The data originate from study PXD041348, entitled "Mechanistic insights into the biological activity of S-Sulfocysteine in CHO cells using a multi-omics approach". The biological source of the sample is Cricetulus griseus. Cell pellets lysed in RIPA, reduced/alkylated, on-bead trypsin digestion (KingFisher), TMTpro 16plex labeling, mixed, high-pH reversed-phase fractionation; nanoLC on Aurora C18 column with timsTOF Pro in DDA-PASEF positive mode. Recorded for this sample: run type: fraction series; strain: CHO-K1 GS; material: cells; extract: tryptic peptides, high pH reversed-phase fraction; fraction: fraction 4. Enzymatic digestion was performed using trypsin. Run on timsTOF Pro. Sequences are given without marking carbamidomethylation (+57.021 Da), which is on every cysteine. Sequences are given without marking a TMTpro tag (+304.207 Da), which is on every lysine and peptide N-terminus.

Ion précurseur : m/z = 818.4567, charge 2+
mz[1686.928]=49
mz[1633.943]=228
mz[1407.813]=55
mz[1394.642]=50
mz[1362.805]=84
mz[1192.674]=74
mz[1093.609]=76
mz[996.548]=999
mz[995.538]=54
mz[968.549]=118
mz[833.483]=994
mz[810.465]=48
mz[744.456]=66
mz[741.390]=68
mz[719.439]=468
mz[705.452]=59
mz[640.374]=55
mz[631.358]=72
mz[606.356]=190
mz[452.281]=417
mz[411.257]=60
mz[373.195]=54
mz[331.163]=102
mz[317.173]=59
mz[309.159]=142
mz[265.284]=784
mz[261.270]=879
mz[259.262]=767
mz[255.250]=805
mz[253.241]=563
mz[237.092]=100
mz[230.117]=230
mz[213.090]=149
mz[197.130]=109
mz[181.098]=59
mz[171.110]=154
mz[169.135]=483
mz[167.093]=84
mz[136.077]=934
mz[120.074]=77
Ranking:
  FPGINYPVLTPN (confidence 0.99)
Mods: only the fixed ones; Mass error: -0.3 ppm; Backbone bonds with an ion: 9 of 11
Explained peaks: 136.08 Imm-Y, 169.14 int(PV-CO), 197.13 int(PV), 213.09 y2-NH3+, 230.12 y2+, 331.16 y3+, 452.28 b1+, 606.36 b3+, 640.37 y6+, 719.44 b4+, 833.48 b5+, 968.55 a6+, 996.55 b6+, 1093.61 b7+, 1192.67 b8+